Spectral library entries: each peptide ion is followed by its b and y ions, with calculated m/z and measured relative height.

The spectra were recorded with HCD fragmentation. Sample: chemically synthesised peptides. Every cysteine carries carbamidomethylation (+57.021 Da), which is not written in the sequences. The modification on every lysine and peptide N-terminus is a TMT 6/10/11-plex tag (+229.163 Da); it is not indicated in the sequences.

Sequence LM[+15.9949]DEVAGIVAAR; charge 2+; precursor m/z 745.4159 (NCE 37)
m/z 175.119 intensiteit 77 <y1>
m/z 246.156 intensiteit 8 <y2>
m/z 317.193 intensiteit 9 <y3>
m/z 343.254 intensiteit 100 <b1>
m/z 416.262 intensiteit 10 <y4>
m/z 529.346 intensiteit 5 <y5>
m/z 586.367 intensiteit 18 <y6>
m/z 605.317 intensiteit 11 <b3>
m/z 657.404 intensiteit 20 <y7>
m/z 734.359 intensiteit 10 <b4>
m/z 756.473 intensiteit 27 <y8>
m/z 833.428 intensiteit 9 <b5>
m/z 885.515 intensiteit 76 <y9>
m/z 904.465 intensiteit 4 <b6>
m/z 961.486 intensiteit 36 <b7>
m/z 1000.542 intensiteit 34 <y10>
m/z 1074.570 intensiteit 16 <b8>
m/z 1147.578 intensiteit 11 <y11>
m/z 1173.639 intensiteit 3 <b9>
m/z 1315.713 intensiteit 5 <b11>

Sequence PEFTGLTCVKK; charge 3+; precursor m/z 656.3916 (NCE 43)
m/z 327.223 intensiteit 3 <b1>
m/z 367.270 intensiteit 8 <y2++>
m/z 376.276 intensiteit 72 <y1>
m/z 416.805 intensiteit 6 <y3++>
m/z 456.266 intensiteit 100 <b2>
m/z 496.820 intensiteit 6 <y4++>
m/z 547.344 intensiteit 11 <y5++>
m/z 603.334 intensiteit 29 <b3>
m/z 603.886 intensiteit 4 <y6++>
m/z 632.397 intensiteit 8 <y7++>
m/z 682.920 intensiteit 5 <y8++>
m/z 704.382 intensiteit 18 <b4>
m/z 733.534 intensiteit 24 <y2>
m/z 756.455 intensiteit 10 <y9++>
m/z 761.403 intensiteit 44 <b5>
m/z 832.602 intensiteit 10 <y3>
m/z 874.487 intensiteit 17 <b6>
m/z 975.535 intensiteit 8 <b7>
m/z 992.633 intensiteit 12 <y4>
m/z 1093.680 intensiteit 12 <y5>
m/z 1135.566 intensiteit 7 <b8>
m/z 1234.634 intensiteit 3 <b9>
m/z 1263.786 intensiteit 9 <y7>
m/z 1364.834 intensiteit 5 <y8>

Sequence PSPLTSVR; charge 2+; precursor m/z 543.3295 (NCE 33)
m/z 175.119 intensiteit 100 <y1>
m/z 274.187 intensiteit 6 <y2>
m/z 361.219 intensiteit 6 <y3>
m/z 414.255 intensiteit 28 <b2>
m/z 462.267 intensiteit 4 <y4>
m/z 511.308 intensiteit 21 <b3>
m/z 624.392 intensiteit 26 <b4>
m/z 672.404 intensiteit 26 <y6>
m/z 725.440 intensiteit 20 <b5>
m/z 759.436 intensiteit 13 <y7>
m/z 812.472 intensiteit 38 <b6>
m/z 911.540 intensiteit 25 <b7>

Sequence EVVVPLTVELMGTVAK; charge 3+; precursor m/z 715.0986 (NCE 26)
m/z 376.276 intensiteit 26 <y1>
m/z 447.313 intensiteit 100 <y2>
m/z 546.381 intensiteit 20 <y3>
m/z 557.350 intensiteit 3 <b3>
m/z 647.429 intensiteit 14 <y4>
m/z 656.418 intensiteit 37 <b4>
m/z 704.450 intensiteit 49 <y5>
m/z 835.491 intensiteit 16 <y6>
m/z 866.555 intensiteit 11 <b6>
m/z 948.575 intensiteit 5 <y7>
m/z 967.603 intensiteit 13 <b7>
m/z 1066.671 intensiteit 8 <b8>
m/z 1077.618 intensiteit 4 <y8>
m/z 1195.714 intensiteit 15 <b9>
m/z 1308.798 intensiteit 7 <b10>

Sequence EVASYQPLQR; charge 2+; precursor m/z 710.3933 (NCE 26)
m/z 175.119 intensiteit 46 <y1>
m/z 303.178 intensiteit 3 <y2>
m/z 359.213 intensiteit 71 <b1>
m/z 458.281 intensiteit 46 <b2>
m/z 513.314 intensiteit 29 <y4>
m/z 529.318 intensiteit 34 <b3>
m/z 616.350 intensiteit 23 <b4>
m/z 641.373 intensiteit 9 <y5>
m/z 779.414 intensiteit 27 <b5>
m/z 804.436 intensiteit 11 <y6>
m/z 891.468 intensiteit 32 <y7>
m/z 907.472 intensiteit 100 <b6>
m/z 962.505 intensiteit 56 <y8>
m/z 1061.574 intensiteit 57 <y9>
m/z 1117.609 intensiteit 17 <b8>
m/z 1245.668 intensiteit 20 <b9>

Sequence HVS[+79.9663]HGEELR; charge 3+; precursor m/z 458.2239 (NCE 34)
m/z 175.119 intensiteit 39 <y1>
m/z 184.118 intensiteit 4 <b1++>
m/z 288.203 intensiteit 44 <y2>
m/z 367.229 intensiteit 48 <b1>
m/z 370.688 intensiteit 12 <y6++>
m/z 417.246 intensiteit 12 <y3>
m/z 466.298 intensiteit 26 <b2>
m/z 546.288 intensiteit 19 <y4>
m/z 603.310 intensiteit 100 <y5>
m/z 740.369 intensiteit 5 <y6>

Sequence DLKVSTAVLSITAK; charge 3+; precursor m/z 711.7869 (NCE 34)
m/z 345.197 intensiteit 6 <b1>
m/z 376.276 intensiteit 22 <y1>
m/z 408.273 intensiteit 6 <b3++>
m/z 447.313 intensiteit 27 <y2>
m/z 457.807 intensiteit 9 <b4++>
m/z 501.323 intensiteit 10 <b5++>
m/z 548.361 intensiteit 58 <y3>
m/z 551.847 intensiteit 21 <b6++>
m/z 587.366 intensiteit 78 <b7++>
m/z 636.900 intensiteit 100 <b8++>
m/z 661.445 intensiteit 21 <y4>
m/z 693.442 intensiteit 69 <b9++>
m/z 736.958 intensiteit 40 <b10++>
m/z 748.477 intensiteit 46 <y5>
m/z 793.500 intensiteit 4 <b11++>
m/z 844.024 intensiteit 7 <b12++>
m/z 861.561 intensiteit 22 <y6>
m/z 895.082 intensiteit 4 <y13++>
m/z 960.629 intensiteit 4 <y7>
m/z 1031.666 intensiteit 3 <y8>
m/z 1173.724 intensiteit 1 <b7>
m/z 1219.746 intensiteit 1 <y10>
m/z 1272.793 intensiteit 1 <b8>

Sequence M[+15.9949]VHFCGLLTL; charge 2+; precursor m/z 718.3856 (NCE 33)
m/z 132.102 intensiteit 1 <y1>
m/z 233.150 intensiteit 10 <y2>
m/z 346.234 intensiteit 1 <y3>
m/z 377.206 intensiteit 2 <b1>
m/z 460.720 intensiteit 21 <b5++>
m/z 476.274 intensiteit 4 <b2>
m/z 489.230 intensiteit 100 <b6++>
m/z 545.772 intensiteit 94 <b7++>
m/z 602.314 intensiteit 23 <b8++>
m/z 613.333 intensiteit 13 <b3>
m/z 652.838 intensiteit 5 <b9++>
m/z 760.401 intensiteit 8 <b4>
m/z 920.432 intensiteit 2 <b5>
m/z 977.453 intensiteit 2 <b6>
m/z 1090.537 intensiteit 5 <b7>
m/z 1203.622 intensiteit 2 <b8>

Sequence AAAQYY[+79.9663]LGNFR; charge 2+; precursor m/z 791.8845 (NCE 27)
m/z 175.119 intensiteit 64 <y1>
m/z 301.207 intensiteit 100 <b1>
m/z 322.187 intensiteit 34 <y2>
m/z 372.244 intensiteit 84 <b2>
m/z 436.230 intensiteit 15 <y3>
m/z 443.282 intensiteit 61 <b3>
m/z 493.252 intensiteit 25 <y4>
m/z 571.340 intensiteit 52 <b4>
m/z 606.336 intensiteit 13 <y5>
m/z 734.403 intensiteit 41 <b5>
m/z 849.365 intensiteit 19 <y6>
m/z 977.433 intensiteit 21 <b6>
m/z 1012.429 intensiteit 27 <y7>
m/z 1090.517 intensiteit 21 <b7>
m/z 1147.539 intensiteit 14 <b8>
m/z 1211.525 intensiteit 35 <y9>
m/z 1261.582 intensiteit 21 <b9>
m/z 1282.562 intensiteit 46 <y10>
m/z 1408.650 intensiteit 20 <b10>

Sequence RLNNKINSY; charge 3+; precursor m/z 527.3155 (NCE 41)
m/z 182.081 intensiteit 82 <y1>
m/z 193.639 intensiteit 25 <b1++>
m/z 269.113 intensiteit 43 <y2>
m/z 307.203 intensiteit 8 <b3++>
m/z 364.224 intensiteit 25 <b4++>
m/z 386.271 intensiteit 20 <b1>
m/z 499.355 intensiteit 14 <b2>
m/z 542.853 intensiteit 33 <b5++>
m/z 599.395 intensiteit 20 <b6++>
m/z 613.398 intensiteit 22 <b3>
m/z 656.417 intensiteit 22 <b7++>
m/z 727.441 intensiteit 100 <b4>
m/z 853.498 intensiteit 8 <y5>
m/z 967.541 intensiteit 10 <y6>

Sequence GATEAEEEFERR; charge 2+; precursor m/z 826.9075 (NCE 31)
m/z 175.119 intensiteit 100 <y1>
m/z 287.192 intensiteit 4 <b1>
m/z 331.220 intensiteit 24 <y2>
m/z 358.229 intensiteit 6 <b2>
m/z 459.276 intensiteit 3 <b3>
m/z 588.319 intensiteit 13 <b4>
m/z 607.331 intensiteit 9 <y4>
m/z 659.356 intensiteit 4 <b5>
m/z 736.374 intensiteit 8 <y5>
m/z 739.852 intensiteit 24 <b11++>
m/z 788.399 intensiteit 23 <b6>
m/z 865.416 intensiteit 10 <y6>
m/z 917.441 intensiteit 16 <b7>
m/z 1046.484 intensiteit 18 <b8>
m/z 1065.496 intensiteit 6 <y8>
m/z 1193.552 intensiteit 5 <b9>
m/z 1194.539 intensiteit 5 <y9>
m/z 1295.586 intensiteit 2 <y10>
m/z 1322.595 intensiteit 25 <b10>
m/z 1478.696 intensiteit 48 <b11>

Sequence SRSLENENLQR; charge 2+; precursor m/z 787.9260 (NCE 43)
m/z 175.119 intensiteit 100 <y1>
m/z 303.178 intensiteit 14 <y2>
m/z 317.202 intensiteit 9 <b1>
m/z 458.756 intensiteit 11 <b6++>
m/z 473.303 intensiteit 8 <b2>
m/z 523.277 intensiteit 39 <b7++>
m/z 530.305 intensiteit 27 <y4>
m/z 580.299 intensiteit 56 <b8++>
m/z 636.841 intensiteit 18 <b9++>
m/z 700.870 intensiteit 9 <b10++>
m/z 773.390 intensiteit 25 <y6>
m/z 802.462 intensiteit 15 <b5>
m/z 1045.548 intensiteit 9 <b7>
m/z 1102.549 intensiteit 11 <y9>
m/z 1159.590 intensiteit 15 <b8>

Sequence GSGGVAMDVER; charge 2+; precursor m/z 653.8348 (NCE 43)
m/z 175.119 intensiteit 100 <y1>
m/z 287.192 intensiteit 9 <b1>
m/z 304.162 intensiteit 10 <y2>
m/z 374.224 intensiteit 8 <b2>
m/z 403.230 intensiteit 97 <y3>
m/z 431.245 intensiteit 9 <b3>
m/z 488.267 intensiteit 31 <b4>
m/z 518.257 intensiteit 7 <y4>
m/z 587.335 intensiteit 54 <b5>
m/z 649.297 intensiteit 4 <y5>
m/z 658.372 intensiteit 54 <b6>
m/z 720.334 intensiteit 6 <y6>
m/z 789.413 intensiteit 11 <b7>
m/z 819.403 intensiteit 2 <y7>
m/z 876.424 intensiteit 4 <y8>
m/z 904.440 intensiteit 70 <b8>
m/z 933.446 intensiteit 5 <y9>
m/z 1003.508 intensiteit 4 <b9>
m/z 1020.478 intensiteit 2 <y10>